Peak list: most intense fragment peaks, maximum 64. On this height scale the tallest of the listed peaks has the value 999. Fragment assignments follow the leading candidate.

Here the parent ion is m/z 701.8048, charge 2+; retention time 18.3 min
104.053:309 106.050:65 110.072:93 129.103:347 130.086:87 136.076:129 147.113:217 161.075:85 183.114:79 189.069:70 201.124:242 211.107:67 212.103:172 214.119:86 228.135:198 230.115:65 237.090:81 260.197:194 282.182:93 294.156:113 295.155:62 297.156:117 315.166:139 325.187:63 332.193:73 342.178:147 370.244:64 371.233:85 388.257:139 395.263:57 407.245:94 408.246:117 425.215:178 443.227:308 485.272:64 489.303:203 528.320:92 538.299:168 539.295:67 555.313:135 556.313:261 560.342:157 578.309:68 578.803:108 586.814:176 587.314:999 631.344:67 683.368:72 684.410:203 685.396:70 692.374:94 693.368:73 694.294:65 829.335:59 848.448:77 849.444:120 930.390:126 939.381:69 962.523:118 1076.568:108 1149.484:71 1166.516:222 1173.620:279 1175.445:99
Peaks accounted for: 106.05 y1, 237.09 y2, 829.34 y7, 930.39 y8, 228.14 b2, 342.18 b3, 1166.52 b10, 211.11 b2-NH3, 1149.48 b10-NH3, 104.05 imm. M, 136.08 imm. Y
Leading candidate: INNMTKDYEGMS
How sure: strong, 85%
Theoretical neutral mass: 1401.5905 Da
Intensity explained: 17%
Bonds covered: 6 of 11
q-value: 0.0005
Taxon: Methanococcus maripaludis
Observed mass: 1401.595 Da
Cleavage: one end was not made by the enzyme
Stretches of unproven order: I1-N2, K6-G10

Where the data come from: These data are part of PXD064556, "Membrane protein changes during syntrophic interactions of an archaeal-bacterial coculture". Organisms in this study: Nitratidesulfovibrio vulgaris str. Hildenborough and Methanococcus maripaludis S2. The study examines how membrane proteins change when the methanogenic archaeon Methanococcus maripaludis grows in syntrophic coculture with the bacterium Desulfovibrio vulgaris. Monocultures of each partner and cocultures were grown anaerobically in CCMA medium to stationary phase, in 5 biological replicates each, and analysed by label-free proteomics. Experimental condition: treatment: monoculture; material: whole cells; medium: CCMA medium, anaerobic, 37 °C; time: stationary phase. Proteins were subjected to digestion with trypsin. Spectra were acquired by HCD fragmentation; the instrument was Orbitrap Exploris 480.